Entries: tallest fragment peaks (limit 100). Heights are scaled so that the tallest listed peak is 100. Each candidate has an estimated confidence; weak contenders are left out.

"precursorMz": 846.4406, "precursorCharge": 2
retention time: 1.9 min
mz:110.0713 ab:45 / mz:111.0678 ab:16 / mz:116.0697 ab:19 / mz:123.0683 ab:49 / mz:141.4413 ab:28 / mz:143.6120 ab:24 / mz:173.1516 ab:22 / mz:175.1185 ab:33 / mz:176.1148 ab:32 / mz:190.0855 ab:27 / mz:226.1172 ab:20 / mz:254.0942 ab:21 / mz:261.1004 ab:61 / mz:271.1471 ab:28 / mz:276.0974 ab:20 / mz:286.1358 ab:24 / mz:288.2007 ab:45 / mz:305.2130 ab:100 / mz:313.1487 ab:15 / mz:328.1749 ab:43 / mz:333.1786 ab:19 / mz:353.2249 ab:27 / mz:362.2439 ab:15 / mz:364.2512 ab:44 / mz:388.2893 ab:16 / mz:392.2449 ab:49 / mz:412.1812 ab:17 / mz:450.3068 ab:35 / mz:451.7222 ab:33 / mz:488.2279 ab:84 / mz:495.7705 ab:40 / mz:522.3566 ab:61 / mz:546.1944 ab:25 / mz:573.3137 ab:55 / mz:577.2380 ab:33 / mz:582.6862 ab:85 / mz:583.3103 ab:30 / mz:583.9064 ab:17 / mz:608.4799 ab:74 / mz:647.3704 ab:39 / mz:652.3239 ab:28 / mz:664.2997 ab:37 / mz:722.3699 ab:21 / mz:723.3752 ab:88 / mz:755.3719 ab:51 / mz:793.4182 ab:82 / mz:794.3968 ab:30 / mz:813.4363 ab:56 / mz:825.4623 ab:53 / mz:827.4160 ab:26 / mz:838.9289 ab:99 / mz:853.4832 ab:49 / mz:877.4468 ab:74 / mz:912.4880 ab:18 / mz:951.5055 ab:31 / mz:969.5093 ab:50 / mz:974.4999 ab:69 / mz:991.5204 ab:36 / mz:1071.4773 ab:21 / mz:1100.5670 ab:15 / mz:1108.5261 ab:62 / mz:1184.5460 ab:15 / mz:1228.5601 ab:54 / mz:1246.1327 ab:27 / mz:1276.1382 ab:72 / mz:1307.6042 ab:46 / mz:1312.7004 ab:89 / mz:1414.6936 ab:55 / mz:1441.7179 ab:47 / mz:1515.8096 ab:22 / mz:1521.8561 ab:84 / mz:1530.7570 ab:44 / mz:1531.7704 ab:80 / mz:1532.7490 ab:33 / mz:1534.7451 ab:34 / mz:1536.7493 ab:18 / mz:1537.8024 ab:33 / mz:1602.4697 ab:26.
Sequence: [TMTpro]-SMEAGSSTEGK[TMTpro]
Match probability: 0.90
Modifications: a TMTpro tag on the N-terminus and a TMTpro tag on K11
Monoisotopic mass: 1690.8693 Da
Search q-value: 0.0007
Source protein: Solute carrier family 23 member 2 (SLC23A2, Q9UGH3)
Observed mass: 1690.867 Da
Fragment annotation:
* 825.4623 = y_5
* 912.4880 = y_6
* 969.5093 = y_7
* 392.2449 = b_1
* 652.3239 = b_3
* 723.3752 = b_4
* 1184.5460 = b_9
* 951.5055 = y_7-18
* 364.2512 = a_1
* 305.2130 = tag ion

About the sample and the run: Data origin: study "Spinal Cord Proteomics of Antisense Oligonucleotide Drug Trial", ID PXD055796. Biological source: Homo sapiens. Conditions of this sample: run type: fraction series; material: spinal cord tissue; extract: high-pH reversed-phase peptide fraction; fraction: 60. Digested with trypsin. For these measurements the instrument was Orbitrap Astral and fragmentation was done by HCD.